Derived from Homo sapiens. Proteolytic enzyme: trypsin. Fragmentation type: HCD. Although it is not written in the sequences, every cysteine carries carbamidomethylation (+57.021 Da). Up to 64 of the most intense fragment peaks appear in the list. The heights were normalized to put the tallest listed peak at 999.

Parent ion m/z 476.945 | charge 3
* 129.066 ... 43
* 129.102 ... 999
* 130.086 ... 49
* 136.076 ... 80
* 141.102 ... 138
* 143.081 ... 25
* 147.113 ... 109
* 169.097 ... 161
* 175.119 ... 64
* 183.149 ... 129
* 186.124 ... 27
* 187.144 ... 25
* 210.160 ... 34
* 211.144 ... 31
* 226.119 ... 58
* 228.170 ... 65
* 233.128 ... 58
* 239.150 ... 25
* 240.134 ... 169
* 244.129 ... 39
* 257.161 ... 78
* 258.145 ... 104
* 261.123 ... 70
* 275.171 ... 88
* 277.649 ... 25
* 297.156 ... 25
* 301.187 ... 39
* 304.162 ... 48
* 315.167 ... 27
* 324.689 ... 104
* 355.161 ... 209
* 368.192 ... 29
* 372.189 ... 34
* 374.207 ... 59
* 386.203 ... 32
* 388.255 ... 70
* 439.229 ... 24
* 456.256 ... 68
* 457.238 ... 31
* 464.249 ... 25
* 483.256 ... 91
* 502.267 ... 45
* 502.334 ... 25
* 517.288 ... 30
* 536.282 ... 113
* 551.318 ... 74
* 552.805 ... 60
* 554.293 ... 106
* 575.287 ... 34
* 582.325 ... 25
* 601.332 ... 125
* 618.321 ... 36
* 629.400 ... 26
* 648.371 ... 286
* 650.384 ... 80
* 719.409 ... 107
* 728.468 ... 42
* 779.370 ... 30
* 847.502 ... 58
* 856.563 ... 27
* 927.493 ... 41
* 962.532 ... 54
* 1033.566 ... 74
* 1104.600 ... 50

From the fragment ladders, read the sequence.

The precursor's neutral mass is 1427.813 Da, given m/z 476.945 and charge 3+.

y ions read from the C-terminal end; the starting point is water plus a proton (19.018):
y1 147.113: +128.095 = K
y2 275.171: +128.058 = Q
y3 388.255: +113.084 = L/I
y4 551.318: +163.063 = Y
y5 648.371: +97.053 = P
y6 719.409: +71.038 = A
y7 847.502: +128.093 = K
y8 962.532: +115.030 = D
y9 1033.566: +71.034 = A
y10 1104.600: +71.034 = A
Mass difference, last y ion to MH+: 324.22 = residues left unassigned

With a proton (1.007) as the starting point, the b ladder from the N-terminus reads:
b2 228.170: +227.163 = a gap, perhaps K + V
b(n) 582.325: +354.155 = residues left unassigned

Given the precursor mass, the b ion at 228.170 and the y ion at 1104.600 break bonds that are 97.06 apart: P

Partial sequence: [gap 227.163]PAADKAPYLQK. L = Leu or Ile.

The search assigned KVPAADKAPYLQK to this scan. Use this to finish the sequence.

227.163: KV, 227.163 by calculation
The whole peptide comes to 1427.814 Da, against 1427.813 measured.

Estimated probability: 0.99
Matched peaks: y1-H2O at 129.102, y1-NH3 at 130.086, immonium Y at 136.076, y1 at 147.113, b2-H2O at 210.160, b2-NH3 at 211.144, b2 at 228.170, PAA internal at 240.134, y2-H2O at 257.161, y2-NH3 at 258.145, y2 at 275.171, ADK internal at 315.167, y5(2+) at 324.689, PAAD internal at 355.161, PYL internal at 374.207, AADK internal at 386.203, y3 at 388.255, PAADK internal at 483.256, PYLQ internal at 502.267, y9(2+) at 517.288, y4 at 551.318, y10(2+) at 552.805, PAADKA internal at 554.293, b6 at 582.325, y11(2+) at 601.332, y5 at 648.371, y6 at 719.409, y7 at 847.502, y8 at 962.532, y9 at 1033.566, y10 at 1104.600